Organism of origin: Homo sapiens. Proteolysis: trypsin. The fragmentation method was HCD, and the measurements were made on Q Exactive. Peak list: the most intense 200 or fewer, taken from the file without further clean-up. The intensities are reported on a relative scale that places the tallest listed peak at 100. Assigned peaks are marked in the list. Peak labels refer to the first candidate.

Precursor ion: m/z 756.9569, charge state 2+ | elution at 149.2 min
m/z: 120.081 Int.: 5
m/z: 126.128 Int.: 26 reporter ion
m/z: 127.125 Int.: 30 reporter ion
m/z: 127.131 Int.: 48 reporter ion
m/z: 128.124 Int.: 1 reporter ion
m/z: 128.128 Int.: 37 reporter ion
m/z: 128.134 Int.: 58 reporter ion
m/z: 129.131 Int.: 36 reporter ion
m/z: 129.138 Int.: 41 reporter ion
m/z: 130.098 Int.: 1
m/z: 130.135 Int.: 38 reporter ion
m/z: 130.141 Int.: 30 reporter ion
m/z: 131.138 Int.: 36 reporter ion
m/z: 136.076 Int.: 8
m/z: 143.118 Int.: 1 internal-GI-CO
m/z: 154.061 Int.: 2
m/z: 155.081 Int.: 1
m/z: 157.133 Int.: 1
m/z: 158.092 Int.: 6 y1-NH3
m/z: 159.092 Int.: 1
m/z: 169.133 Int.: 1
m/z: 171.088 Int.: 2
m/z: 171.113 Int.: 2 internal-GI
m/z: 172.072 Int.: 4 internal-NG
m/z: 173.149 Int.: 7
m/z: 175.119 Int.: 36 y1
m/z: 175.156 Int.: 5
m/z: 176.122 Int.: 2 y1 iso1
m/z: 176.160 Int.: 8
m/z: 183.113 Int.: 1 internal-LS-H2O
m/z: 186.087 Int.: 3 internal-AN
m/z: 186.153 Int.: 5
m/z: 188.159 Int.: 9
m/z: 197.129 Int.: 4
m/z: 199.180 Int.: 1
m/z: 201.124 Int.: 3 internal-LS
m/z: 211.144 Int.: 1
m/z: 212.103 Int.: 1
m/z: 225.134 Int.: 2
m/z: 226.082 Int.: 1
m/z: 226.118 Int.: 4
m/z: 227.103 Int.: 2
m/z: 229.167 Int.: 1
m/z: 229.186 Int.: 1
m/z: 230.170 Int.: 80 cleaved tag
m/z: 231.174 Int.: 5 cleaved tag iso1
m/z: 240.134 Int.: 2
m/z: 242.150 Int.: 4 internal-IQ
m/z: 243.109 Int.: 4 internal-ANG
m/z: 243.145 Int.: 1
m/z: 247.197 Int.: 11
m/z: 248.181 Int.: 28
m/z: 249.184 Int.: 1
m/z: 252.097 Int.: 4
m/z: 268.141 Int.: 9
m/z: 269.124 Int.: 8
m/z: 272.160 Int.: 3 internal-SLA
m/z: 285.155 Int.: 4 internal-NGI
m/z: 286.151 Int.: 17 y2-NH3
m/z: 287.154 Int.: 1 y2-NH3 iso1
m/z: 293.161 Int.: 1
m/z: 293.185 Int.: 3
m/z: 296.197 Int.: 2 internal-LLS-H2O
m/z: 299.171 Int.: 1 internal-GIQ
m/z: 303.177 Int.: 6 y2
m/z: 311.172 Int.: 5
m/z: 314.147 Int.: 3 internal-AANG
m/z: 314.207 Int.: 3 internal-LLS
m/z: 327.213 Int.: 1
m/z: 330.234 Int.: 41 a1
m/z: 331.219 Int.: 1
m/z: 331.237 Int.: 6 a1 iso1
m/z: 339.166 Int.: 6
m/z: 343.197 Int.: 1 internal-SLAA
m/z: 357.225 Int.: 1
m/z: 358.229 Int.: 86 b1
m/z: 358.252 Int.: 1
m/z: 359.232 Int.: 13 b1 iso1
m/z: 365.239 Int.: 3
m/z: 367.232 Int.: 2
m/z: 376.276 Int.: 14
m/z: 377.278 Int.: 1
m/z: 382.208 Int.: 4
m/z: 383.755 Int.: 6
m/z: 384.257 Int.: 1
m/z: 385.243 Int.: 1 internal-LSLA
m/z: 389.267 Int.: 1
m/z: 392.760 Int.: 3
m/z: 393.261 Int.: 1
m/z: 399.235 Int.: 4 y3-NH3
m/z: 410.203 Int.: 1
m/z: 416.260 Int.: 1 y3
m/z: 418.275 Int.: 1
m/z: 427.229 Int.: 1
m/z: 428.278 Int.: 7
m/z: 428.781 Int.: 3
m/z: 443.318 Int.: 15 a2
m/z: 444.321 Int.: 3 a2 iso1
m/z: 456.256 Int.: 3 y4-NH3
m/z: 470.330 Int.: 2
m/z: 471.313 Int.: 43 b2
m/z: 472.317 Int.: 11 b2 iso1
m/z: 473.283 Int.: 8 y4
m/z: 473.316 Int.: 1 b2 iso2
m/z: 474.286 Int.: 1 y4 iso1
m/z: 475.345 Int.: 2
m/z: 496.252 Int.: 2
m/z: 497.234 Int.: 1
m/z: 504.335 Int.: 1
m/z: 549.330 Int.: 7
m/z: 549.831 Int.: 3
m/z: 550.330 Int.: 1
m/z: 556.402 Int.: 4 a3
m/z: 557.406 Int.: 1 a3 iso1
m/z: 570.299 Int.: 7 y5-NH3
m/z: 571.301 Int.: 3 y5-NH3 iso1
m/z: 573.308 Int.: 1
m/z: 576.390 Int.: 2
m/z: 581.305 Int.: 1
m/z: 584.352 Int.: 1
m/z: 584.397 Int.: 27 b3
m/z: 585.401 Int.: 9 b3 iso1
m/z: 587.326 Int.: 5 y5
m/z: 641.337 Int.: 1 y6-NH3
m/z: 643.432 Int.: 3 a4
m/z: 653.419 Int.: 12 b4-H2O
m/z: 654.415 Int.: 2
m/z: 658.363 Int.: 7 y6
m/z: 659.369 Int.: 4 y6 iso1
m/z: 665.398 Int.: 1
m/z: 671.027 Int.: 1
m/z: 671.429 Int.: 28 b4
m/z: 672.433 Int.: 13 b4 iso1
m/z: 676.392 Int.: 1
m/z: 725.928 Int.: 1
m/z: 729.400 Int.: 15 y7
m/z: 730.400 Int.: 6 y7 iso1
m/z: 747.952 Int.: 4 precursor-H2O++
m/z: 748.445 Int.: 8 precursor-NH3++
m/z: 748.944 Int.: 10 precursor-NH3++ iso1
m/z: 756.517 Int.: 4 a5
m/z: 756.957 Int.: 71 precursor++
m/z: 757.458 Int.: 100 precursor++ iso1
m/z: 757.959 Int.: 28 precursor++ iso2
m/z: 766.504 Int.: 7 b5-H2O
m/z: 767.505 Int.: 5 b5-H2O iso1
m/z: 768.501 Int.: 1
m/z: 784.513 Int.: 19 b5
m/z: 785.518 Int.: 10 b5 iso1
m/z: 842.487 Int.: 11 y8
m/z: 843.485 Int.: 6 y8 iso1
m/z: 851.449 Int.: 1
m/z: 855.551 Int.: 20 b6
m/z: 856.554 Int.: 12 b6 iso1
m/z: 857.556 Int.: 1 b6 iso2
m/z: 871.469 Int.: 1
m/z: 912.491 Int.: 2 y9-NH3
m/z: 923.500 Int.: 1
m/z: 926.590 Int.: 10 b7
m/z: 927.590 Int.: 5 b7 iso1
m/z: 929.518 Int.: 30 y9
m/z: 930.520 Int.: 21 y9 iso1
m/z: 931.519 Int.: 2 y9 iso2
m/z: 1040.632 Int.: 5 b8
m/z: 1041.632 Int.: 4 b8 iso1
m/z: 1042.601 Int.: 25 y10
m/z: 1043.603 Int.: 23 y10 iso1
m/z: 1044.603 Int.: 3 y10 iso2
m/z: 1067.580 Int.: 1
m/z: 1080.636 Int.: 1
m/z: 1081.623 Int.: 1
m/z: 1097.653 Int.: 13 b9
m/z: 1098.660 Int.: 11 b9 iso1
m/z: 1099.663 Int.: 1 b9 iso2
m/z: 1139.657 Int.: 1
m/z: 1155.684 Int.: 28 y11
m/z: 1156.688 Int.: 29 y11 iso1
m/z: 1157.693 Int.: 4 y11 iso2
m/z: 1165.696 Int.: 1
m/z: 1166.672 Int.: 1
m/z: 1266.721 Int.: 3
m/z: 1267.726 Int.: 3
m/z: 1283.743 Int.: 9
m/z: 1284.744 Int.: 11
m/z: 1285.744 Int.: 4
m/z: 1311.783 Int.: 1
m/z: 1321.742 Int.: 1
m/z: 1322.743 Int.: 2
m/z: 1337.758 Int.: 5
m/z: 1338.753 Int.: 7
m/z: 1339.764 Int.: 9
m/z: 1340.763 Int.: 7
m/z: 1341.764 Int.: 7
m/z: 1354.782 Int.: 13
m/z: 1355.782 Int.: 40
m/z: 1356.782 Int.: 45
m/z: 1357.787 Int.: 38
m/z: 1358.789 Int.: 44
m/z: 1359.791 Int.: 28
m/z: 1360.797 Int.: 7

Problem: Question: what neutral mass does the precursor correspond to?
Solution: By the relation M = (m/z − 1.00728) × 2, M is 1511.899 Da.

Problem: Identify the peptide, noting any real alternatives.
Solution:
- (tmt)-QLLSLAANGIQR (0.99)

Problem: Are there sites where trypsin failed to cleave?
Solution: No, none.